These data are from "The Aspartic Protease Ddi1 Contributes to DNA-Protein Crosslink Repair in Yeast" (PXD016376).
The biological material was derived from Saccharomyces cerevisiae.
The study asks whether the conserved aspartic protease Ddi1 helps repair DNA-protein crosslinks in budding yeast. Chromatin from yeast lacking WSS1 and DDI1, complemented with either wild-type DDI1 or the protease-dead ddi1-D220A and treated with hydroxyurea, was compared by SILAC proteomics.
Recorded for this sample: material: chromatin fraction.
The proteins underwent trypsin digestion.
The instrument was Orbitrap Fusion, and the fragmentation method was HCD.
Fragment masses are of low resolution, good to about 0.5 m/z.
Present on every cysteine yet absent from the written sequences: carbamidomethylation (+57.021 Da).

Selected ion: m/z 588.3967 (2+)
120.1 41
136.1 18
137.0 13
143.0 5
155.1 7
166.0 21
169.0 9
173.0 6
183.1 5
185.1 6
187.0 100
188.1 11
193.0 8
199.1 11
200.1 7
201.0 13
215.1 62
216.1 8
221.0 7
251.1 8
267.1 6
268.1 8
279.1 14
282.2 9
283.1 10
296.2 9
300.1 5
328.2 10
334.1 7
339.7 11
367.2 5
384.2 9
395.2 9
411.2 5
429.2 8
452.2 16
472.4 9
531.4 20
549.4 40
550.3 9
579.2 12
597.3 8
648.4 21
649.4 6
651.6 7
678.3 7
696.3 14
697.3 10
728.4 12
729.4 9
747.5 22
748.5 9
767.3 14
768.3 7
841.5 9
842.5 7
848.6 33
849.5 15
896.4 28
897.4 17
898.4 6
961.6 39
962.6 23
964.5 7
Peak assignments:
155.1 → y1 +K[Label:13C(6)15N(2)]
268.1 → y2 +I
452.2 → y4 +AL
549.4 → y5 +P
648.4 → y6 +V
747.5 → y7 +V
848.6 → y8 +T
961.6 → y9 +L
215.1 → b2 +TI
328.2 → b3 +L
429.2 → b4 +T
411.2 → b4-H2O
187.0 → a2
300.1 → a3
579.2 → parent-H2O++
550.3 → y5 13C
649.4 → y6 13C
748.5 → y7 13C
849.5 → y8 13C
962.6 → y9 13C
Best match: TILTVVPALIK[Label:13C(6)15N(2)]
Match probability: 99%
Other contenders: none close
Mods: a heavy SILAC label on K11 | Molecular formula: C50[13C]6H102N10[15N]2O14 | Theoretical neutral mass: 1174.7780 Da | Share of listed intensity explained: 49% | Organism: Saccharomyces cerevisiae | Precursor neutral mass: 1174.779 Da